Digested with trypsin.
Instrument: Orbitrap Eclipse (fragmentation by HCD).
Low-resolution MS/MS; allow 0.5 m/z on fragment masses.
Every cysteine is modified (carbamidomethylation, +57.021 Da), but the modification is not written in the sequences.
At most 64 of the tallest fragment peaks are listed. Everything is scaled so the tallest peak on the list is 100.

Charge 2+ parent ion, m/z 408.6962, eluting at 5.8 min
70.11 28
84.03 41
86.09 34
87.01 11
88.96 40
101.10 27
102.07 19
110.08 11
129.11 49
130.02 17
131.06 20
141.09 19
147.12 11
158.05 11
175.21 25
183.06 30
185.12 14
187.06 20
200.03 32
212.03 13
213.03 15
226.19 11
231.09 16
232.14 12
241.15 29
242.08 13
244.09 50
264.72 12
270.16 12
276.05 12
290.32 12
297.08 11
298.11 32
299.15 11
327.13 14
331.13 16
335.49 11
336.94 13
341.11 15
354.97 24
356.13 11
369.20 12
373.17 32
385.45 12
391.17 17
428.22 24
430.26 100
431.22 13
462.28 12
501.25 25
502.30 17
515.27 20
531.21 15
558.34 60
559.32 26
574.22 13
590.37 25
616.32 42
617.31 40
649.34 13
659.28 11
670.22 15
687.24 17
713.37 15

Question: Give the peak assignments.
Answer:
Imm-P: 70.11
y_1: 175.21
a_2: 231.09
b_2-H2O: 241.15
y_2: 276.05
b_3-H2O: 298.11
b_4-H2O: 369.20
y_3: 373.17
y_4: 430.26
y_4 13C: 431.22
y_5: 501.25
y_6: 558.34
y_6 13C: 559.32
y_7: 687.24

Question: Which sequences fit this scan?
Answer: {"EEGAGPTR": "almost certain, 99%"}

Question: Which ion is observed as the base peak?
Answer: m/z: 430.26 | Ion: y_4 | Description: the last 4 residues (GPTR), charge 1+